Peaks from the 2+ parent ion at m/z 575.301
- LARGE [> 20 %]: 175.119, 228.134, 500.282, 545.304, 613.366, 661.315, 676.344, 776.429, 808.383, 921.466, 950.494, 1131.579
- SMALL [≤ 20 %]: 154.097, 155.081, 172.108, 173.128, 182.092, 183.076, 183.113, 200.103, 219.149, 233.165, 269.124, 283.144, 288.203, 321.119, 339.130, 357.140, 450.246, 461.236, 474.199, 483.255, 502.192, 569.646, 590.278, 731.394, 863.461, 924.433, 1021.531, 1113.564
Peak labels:
  175.119 y1
  500.282 y4
  613.366 y5
  776.429 y6
  863.461 y7
  950.494 y8
  1021.531 y9
  200.103 b2
  483.255 y4-NH3
  182.092 b2-H2O
  183.076 b2-NH3
  269.124 b3-H2O
  357.140 b4-NH3
  172.108 a2
  461.236 internal SYIP
Call: QASSYIPLDR
Estimated confidence: confident
Mods: none | Molecular formula: C50H80N14O17 | Monoisotopic mass: 1148.5826 Da | Share of listed intensity explained: 44% | Source protein: Large ribosomal subunit protein mL62 (Mrpl58, Q8R035) | Taxon: Mus musculus | Observed mass: 1148.587 Da | Residues the ladder does not order: P7-D9

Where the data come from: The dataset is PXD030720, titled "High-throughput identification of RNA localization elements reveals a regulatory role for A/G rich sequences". In terms of species, the sample is from Mus musculus. Sample conditions: material: RNA pull-down eluate from differentiated neuronal cell lysate; extract: desthiobiotinylated RNA affinity purification. Protease used: trypsin. Instrument for these spectra: Q Exactive HF. Charge deconvolution was applied to those fragments whose charge was readable.